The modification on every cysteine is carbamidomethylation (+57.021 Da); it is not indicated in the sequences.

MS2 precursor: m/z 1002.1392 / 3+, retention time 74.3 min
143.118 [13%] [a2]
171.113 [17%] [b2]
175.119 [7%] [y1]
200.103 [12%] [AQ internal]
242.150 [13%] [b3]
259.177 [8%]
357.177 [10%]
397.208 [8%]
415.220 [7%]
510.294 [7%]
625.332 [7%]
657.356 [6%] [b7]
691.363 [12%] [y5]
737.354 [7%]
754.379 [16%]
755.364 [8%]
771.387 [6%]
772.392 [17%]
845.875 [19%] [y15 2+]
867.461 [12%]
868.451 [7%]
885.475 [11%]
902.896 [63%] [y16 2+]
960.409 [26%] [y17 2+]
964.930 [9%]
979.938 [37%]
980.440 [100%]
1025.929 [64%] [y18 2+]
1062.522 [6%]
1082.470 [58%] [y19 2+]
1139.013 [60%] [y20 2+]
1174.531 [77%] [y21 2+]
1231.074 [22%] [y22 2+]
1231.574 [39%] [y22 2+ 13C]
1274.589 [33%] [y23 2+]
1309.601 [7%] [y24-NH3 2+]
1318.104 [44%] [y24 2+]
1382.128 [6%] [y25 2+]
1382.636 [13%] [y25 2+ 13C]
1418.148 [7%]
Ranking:
- GLAQSSLALLMDNPGEENAASEDRWSSR (confidence 0.99)
Modifications: none
Monoisotopic mass: 3003.3992 Da
Precursor mass error: -1.1 ppm
Bond coverage: 14 of 27
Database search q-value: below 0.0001
Protein: Protein angel homolog 1 (ANGEL1, Q9UNK9)
Position in protein: 85-112
Protein's organism: Homo sapiens

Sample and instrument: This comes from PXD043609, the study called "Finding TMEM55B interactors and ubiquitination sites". Taxon: Homo sapiens. Sample details: strain: U2OS; material: cells; genotype: overexpression of TMEM55B-GFP; extract: GFP immunoprecipitation, gel bands. The enzyme used for digestion was trypsin. Which instrument and fragmentation? Orbitrap Fusion Lumos and HCD.